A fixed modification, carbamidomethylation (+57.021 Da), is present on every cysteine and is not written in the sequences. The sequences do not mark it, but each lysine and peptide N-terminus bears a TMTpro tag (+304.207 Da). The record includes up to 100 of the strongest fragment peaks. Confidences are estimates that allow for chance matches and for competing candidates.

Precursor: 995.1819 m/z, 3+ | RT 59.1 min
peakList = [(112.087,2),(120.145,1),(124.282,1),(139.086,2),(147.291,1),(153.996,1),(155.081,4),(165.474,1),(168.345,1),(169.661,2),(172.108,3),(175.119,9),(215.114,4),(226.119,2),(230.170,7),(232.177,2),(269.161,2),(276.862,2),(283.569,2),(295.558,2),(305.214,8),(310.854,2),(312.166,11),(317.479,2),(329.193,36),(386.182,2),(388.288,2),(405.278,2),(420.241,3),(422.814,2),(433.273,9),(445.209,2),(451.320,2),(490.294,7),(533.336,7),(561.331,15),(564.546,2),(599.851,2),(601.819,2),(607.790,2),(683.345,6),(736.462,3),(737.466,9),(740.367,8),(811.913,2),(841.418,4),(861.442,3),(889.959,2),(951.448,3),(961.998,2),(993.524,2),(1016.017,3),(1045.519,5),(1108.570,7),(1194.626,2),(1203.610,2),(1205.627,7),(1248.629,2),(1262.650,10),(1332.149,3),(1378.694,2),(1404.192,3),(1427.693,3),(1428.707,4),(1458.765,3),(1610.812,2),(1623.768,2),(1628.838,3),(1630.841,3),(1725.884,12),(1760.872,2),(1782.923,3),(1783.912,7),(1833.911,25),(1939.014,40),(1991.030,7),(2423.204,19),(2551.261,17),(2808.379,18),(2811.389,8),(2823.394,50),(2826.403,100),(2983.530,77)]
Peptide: QGAPGASGDRGPP(+15.99)GPVGPPGLTGPAGEPGR
Match confidence: leaning
Peaks accounted for: 112.087 (Imm-R-NH3) | 175.119 (y1) | 215.114 (y2-NH3) | 226.119 (internal-GAP) | 305.214 (tag ion) | 312.166 (y3-NH3) | 329.193 (y3) | 405.278 (a1) | 433.273 (b1) | 490.294 (b2) | 533.336 (a3) | 561.331 (b3) | 683.345 (y7) | 740.367 (y8) | 811.913 (b15²⁺) | 841.418 (y9) | 861.442 (b16²⁺) | 889.959 (b17²⁺) | 1045.519 (b9) | 1108.570 (y12) | 1205.627 (y13) | 1262.650 (y14) | 1458.765 (y16) | 1628.838 (y18) | 1725.884 (y19) | 1782.923 (y20) | 1939.014 (y21) | 2423.204 (y27) | 2551.261 (y29) | 2983.530 (p)

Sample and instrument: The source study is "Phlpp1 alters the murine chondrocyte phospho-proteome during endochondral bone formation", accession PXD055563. The sample is from Mus musculus. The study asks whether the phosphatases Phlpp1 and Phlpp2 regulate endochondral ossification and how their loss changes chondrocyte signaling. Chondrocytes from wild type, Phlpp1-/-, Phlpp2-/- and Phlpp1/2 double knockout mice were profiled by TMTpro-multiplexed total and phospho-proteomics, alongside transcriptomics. Recorded for this sample: material: chondrocytes; extract: total protein (unenriched); fraction: 08. Digested with trypsin. The experiment used Orbitrap Fusion Lumos as its mass spectrometer.